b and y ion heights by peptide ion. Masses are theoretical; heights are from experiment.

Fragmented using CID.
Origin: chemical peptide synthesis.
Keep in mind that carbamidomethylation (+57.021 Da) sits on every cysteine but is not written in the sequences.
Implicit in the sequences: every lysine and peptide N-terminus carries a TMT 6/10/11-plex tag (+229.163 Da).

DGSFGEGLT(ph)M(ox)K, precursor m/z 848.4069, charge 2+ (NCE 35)
```text
345.197 | 17 (b1)
376.276 | 21 (y1)
402.219 | 2 (b2)
489.251 | 6 (b3)
523.311 | 23 (y2)
604.285 | 3 (y8^2+)
636.319 | 8 (b4)
676.312 | 2 (y10^2+)
693.341 | 6 (b5)
704.325 | 7 (y3)
817.409 | 100 (y4)
822.383 | 33 (b6)
874.431 | 11 (y5)
879.405 | 6 (b7)
992.489 | 13 (b8)
1003.473 | 2 (y6)
1060.495 | 5 (y7)
1173.503 | 2 (b9)
1207.563 | 3 (y8)
1294.595 | 2 (y9)
1320.538 | 7 (b10)
1351.617 | 13 (y10)
```

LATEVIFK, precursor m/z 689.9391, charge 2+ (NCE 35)
```text
343.254 | 38 (b1)
376.276 | 22 (y1)
414.291 | 27 (b2)
432.773 | 2 (y5^2+)
483.297 | 3 (y6^2+)
515.339 | 23 (b3)
518.816 | 4 (y7^2+)
523.344 | 53 (y2)
636.428 | 67 (y3)
644.382 | 100 (b4)
735.497 | 42 (y4)
743.450 | 37 (b5)
856.534 | 36 (b6)
864.539 | 21 (y5)
965.587 | 33 (y6)
1003.603 | 16 (b7)
1036.624 | 45 (y7)
```

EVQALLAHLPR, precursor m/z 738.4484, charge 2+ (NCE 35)
```text
272.172 | 14 (y2)
359.213 | 39 (b1)
385.256 | 9 (y3)
458.281 | 28 (b2)
522.315 | 20 (y4)
546.324 | 36 (b8^2+)
559.346 | 3 (y10^2+)
586.340 | 28 (b3)
593.352 | 30 (y5)
602.866 | 20 (b9^2+)
651.393 | 4 (b10^2+)
657.377 | 31 (b4)
706.436 | 100 (y6)
770.461 | 37 (b5)
819.520 | 20 (y7)
883.545 | 34 (b6)
890.557 | 30 (y8)
954.582 | 70 (b7)
1018.616 | 41 (y9)
1091.641 | 21 (b8)
1117.684 | 42 (y10)
1204.725 | 18 (b9)
1301.778 | 4 (b10)
```

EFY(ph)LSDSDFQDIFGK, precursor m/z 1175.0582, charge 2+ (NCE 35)
```text
359.213 | 19 (b1)
376.276 | 52 (y1)
433.297 | 12 (y2)
506.281 | 14 (b2)
542.305 | 2 (y7^2+)
580.366 | 28 (y3)
599.819 | 7 (y8^2+)
643.335 | 25 (y9^2+)
693.450 | 46 (y4)
700.848 | 15 (y10^2+)
744.364 | 14 (y11^2+)
749.311 | 45 (b3)
800.906 | 17 (y12^2+)
808.477 | 29 (y5)
862.395 | 22 (b4)
922.421 | 16 (y13^2+)
936.535 | 25 (y6)
949.427 | 33 (b5)
1064.454 | 62 (b6)
1083.604 | 92 (y7)
1151.486 | 100 (b7)
1198.631 | 15 (y8)
1266.513 | 53 (b8)
1285.663 | 66 (y9)
1400.690 | 18 (y10)
1413.581 | 23 (b9)
1487.722 | 26 (y11)
1541.640 | 5 (b10)
1600.806 | 21 (y12)
1656.667 | 21 (b11)
1769.751 | 10 (b12)
1843.835 | 11 (y13)
1916.819 | 11 (b13)
1973.841 | 17 (b14)
1990.904 | 7 (y14)
```

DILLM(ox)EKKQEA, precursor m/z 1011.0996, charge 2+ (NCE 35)
```text
345.197 | 24 (b1)
458.281 | 26 (b2)
531.340 | 14 (y5^2+)
571.365 | 42 (b3)
595.861 | 4 (y6^2+)
659.396 | 4 (b7^2+)
669.379 | 8 (y7^2+)
684.449 | 48 (b4)
704.414 | 22 (y4)
725.921 | 4 (y8^2+)
782.463 | 8 (y9^2+)
831.485 | 12 (b5)
838.025 | 36 (b8^2+)
839.005 | 100 (y10^2+)
902.055 | 80 (b9^2+)
960.527 | 24 (b6)
966.576 | 92 (b10^2+)
1061.672 | 42 (y5)
1190.714 | 26 (y6)
1317.785 | 8 (b7)
1337.750 | 16 (y7)
1450.834 | 12 (y8)
1563.918 | 8 (y9)
1677.002 | 8 (y10)
1803.102 | 20 (b9)
```

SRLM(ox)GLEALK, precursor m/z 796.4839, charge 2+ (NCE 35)
```text
317.202 | 2 (b1)
376.276 | 100 (y1)
430.276 | 4 (y6^2+)
473.303 | 18 (b2)
489.360 | 28 (y2)
516.789 | 3 (b7^2+)
552.308 | 7 (b8^2+)
560.397 | 93 (y3)
586.387 | 11 (b3)
608.850 | 10 (b9^2+)
638.386 | 7 (y9^2+)
689.440 | 29 (y4)
733.423 | 13 (b4)
802.524 | 2 (y5)
859.545 | 15 (y6)
903.528 | 9 (b6)
1006.580 | 5 (y7)
1032.571 | 53 (b7)
1103.608 | 10 (b8)
1119.665 | 10 (y8)
1216.692 | 42 (b9)
1275.766 | 1 (y9)
```

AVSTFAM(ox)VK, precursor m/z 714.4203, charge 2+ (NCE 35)
```text
301.207 | 89 (b1)
376.276 | 99 (y1)
400.276 | 100 (b2)
471.270 | 1 (y6^2+)
475.344 | 52 (y2)
487.308 | 54 (b3)
514.786 | 1 (y7^2+)
564.320 | 1 (y8^2+)
588.355 | 60 (b4)
622.380 | 29 (y3)
693.417 | 49 (y4)
735.424 | 66 (b5)
806.461 | 76 (b6)
840.485 | 41 (y5)
941.533 | 32 (y6)
953.496 | 36 (b7)
1028.565 | 90 (y7)
1052.565 | 47 (b8)
1127.633 | 46 (y8)
```

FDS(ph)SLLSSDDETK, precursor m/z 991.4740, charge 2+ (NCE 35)
```text
376.276 | 49 (y1)
377.239 | 18 (b1)
477.323 | 30 (y2)
492.266 | 76 (b2)
505.746 | 6 (y7^2+)
562.288 | 17 (y8^2+)
606.366 | 77 (y3)
618.830 | 8 (y9^2+)
659.264 | 6 (b3)
662.346 | 2 (y10^2+)
721.393 | 100 (y4)
745.845 | 9 (y11^2+)
746.296 | 12 (b4)
836.420 | 29 (y5)
859.380 | 34 (b5)
923.452 | 62 (y6)
972.464 | 55 (b6)
1010.484 | 82 (y7)
1059.496 | 2 (b7)
1123.568 | 39 (y8)
1146.528 | 3 (b8)
1236.652 | 17 (y9)
1261.555 | 39 (b9)
1323.684 | 54 (y10)
1376.582 | 31 (b10)
1490.682 | 28 (y11)
1505.625 | 6 (b11)
1605.709 | 4 (y12)
1606.672 | 13 (b12)
```

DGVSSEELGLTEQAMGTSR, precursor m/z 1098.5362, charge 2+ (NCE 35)
```text
345.197 | 29 (b1)
402.219 | 25 (b2)
420.220 | 14 (y4)
490.727 | 4 (y9^2+)
501.287 | 46 (b3)
551.261 | 7 (y5)
588.319 | 21 (b4)
622.298 | 18 (y6)
632.322 | 4 (y12^2+)
675.351 | 32 (b5)
750.356 | 46 (y7)
804.394 | 50 (b6)
879.399 | 18 (y8)
933.436 | 93 (b7)
980.447 | 64 (y9)
1046.520 | 100 (b8)
1103.542 | 32 (b9)
1150.552 | 50 (y11)
1216.626 | 46 (b10)
1263.636 | 32 (y12)
1317.674 | 11 (b11)
1392.679 | 25 (y13)
1446.716 | 7 (b12)
1521.721 | 7 (y14)
1574.775 | 7 (b13)
1608.753 | 11 (y15)
1695.785 | 18 (y16)
1776.852 | 4 (b15)
1833.874 | 7 (b16)
1851.875 | 7 (y18)
```